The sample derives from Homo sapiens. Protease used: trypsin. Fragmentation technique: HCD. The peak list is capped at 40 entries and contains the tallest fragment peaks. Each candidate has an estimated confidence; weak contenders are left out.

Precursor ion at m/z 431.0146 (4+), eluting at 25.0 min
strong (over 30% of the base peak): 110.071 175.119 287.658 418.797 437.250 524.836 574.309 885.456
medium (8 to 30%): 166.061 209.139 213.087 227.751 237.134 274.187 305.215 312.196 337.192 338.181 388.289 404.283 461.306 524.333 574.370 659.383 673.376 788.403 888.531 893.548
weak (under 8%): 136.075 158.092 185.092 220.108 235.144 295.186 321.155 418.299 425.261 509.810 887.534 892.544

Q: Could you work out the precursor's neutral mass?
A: 1720.029 Da, i.e. (m/z − 1.00728) × 4.

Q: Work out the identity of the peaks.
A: y1 +R 175.119, y2 +Y 338.181, y3 +V 437.250, y4 +H 574.309, y4^2 287.658, y5 +V 673.376, y5^2 337.192, y6 +D 788.403, y7 +P 885.456, y8^2 +K[+304.2071] 659.383, b1 +[+304.2071]-V 404.283, b2^2 +K[+304.2071] 418.797, b4^2 +PD 524.836, b5^2 +V 574.370, y1-NH3 158.092, y2-NH3 321.155, internal PD-CO 185.092, internal VH-CO 209.139, internal PD 213.087, internal VH 237.134, imm(H) 110.071, imm(Y) 136.075, intact tag 305.215

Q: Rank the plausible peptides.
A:
#1 [+304.2071]-VK[+304.2071]PDVHVYR, probability 99%

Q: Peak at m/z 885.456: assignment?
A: The ion observed at m/z 885.456 is y7. It represents the last 7 residues (PDVHVYR), charge 1+.